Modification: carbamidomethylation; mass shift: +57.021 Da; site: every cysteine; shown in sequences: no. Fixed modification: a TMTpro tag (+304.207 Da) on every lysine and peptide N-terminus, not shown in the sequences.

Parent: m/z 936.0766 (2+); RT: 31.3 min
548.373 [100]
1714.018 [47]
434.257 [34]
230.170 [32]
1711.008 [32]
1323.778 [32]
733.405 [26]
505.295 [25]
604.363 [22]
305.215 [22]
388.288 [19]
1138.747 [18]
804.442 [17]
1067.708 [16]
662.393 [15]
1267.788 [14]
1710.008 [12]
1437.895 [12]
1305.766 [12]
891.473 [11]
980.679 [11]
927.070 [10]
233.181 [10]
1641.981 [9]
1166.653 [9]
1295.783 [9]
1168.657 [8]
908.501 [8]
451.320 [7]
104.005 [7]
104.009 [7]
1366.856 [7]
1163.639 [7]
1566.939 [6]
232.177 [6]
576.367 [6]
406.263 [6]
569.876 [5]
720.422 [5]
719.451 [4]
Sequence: EAVEASKPK
Certainty: 99%
Competing matches: none
Modified residues: only the fixed ones
Molecular formula: C65[13C]21H146N14[15N]6O24
Calculated monoisotopic mass: 1870.1345 Da
Precursor mass error: +2.2 ppm
Backbone bonds with an ion: 8 of 8
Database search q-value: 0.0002
Measured neutral mass: 1870.139 Da
Order not fixed by the main ion series: none
Labelled peaks:
305.215 → whole tag
406.263 → a1
434.257 → b1
451.320 → y1
505.295 → b2
548.373 → y2
569.876 → y5(2+)
576.367 → a3
604.363 → b3
662.393 → b7(2+)
719.451 → y8(2+)
720.422 → int EASK
733.405 → b4
804.442 → b5
891.473 → b6
927.070 → prec-H2O(2+)
980.679 → y3
1067.708 → y4
1138.747 → y5
1267.788 → y6
1295.783 → a7
1305.766 → b7-H2O
1323.778 → b7
1366.856 → y7
1437.895 → y8

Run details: Experimental condition: organism: Homo sapiens; influenza A virus; strain: A549; material: cells; fraction: F13. The proteins were cleaved with trypsin. Fragmentation = HCD.